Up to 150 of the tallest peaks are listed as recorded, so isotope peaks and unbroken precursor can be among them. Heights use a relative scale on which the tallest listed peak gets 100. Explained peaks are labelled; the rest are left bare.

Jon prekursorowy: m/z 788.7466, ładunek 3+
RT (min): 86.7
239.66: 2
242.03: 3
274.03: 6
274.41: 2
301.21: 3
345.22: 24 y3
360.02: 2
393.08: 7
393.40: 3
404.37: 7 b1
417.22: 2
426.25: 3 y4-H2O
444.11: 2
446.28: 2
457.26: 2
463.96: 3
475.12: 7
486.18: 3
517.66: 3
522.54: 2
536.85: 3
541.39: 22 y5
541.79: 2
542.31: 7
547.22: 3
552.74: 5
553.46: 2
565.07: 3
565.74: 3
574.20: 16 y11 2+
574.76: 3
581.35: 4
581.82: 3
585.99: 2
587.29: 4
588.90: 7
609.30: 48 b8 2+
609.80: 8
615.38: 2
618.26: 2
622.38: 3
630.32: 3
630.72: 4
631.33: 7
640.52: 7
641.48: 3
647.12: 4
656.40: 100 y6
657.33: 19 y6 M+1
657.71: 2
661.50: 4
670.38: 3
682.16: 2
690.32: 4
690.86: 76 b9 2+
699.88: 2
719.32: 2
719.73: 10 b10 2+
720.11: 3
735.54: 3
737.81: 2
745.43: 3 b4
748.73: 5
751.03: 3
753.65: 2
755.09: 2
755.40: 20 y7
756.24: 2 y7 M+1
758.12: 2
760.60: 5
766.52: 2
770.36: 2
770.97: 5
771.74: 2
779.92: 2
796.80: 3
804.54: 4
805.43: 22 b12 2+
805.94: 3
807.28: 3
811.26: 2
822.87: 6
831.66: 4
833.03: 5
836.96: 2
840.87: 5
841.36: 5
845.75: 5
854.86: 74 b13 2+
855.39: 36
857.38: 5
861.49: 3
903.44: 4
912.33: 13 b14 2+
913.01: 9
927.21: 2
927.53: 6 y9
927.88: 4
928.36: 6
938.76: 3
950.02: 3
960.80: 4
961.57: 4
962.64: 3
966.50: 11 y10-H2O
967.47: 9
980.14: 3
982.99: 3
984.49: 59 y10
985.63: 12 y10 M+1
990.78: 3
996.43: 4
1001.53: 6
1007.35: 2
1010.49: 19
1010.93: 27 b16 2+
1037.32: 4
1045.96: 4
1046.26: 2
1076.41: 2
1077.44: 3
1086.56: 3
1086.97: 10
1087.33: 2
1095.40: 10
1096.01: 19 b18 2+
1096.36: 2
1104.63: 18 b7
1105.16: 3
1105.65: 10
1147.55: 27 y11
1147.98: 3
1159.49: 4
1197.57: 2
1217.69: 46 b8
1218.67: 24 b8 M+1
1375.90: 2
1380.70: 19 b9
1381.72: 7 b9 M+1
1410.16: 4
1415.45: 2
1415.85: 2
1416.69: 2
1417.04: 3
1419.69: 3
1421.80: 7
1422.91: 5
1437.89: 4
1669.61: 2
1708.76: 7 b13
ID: (+304.21)-VLLDDEDLYGN(+0.98)GVDPVAVR (confidence 90%)
Formula: C98[13C]7H167N23[15N]2O36
Precursor error: -0.1 ppm
Bonds covered: 11 of 18
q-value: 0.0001
Protein match: Phosphate transport ATP-binding protein PstB (KY5_3812, A0A291QAK4)
Organism: Streptomyces formicae
Order not shown by the fragments: L2-D4, D5-D7, N11-G12, P15-V16, A17-V18

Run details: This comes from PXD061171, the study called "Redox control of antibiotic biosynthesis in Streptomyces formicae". Taxonomy: Streptomyces formicae. Recorded for this sample: material: whole-cell biomass; medium: SFM agar; time: 5 days growth. Enzyme used for proteolysis: trypsin. Tandem mass spectra were obtained on Orbitrap Eclipse by means of CID fragmentation. Fragments were measured at unit resolution, so match them within 0.5 m/z.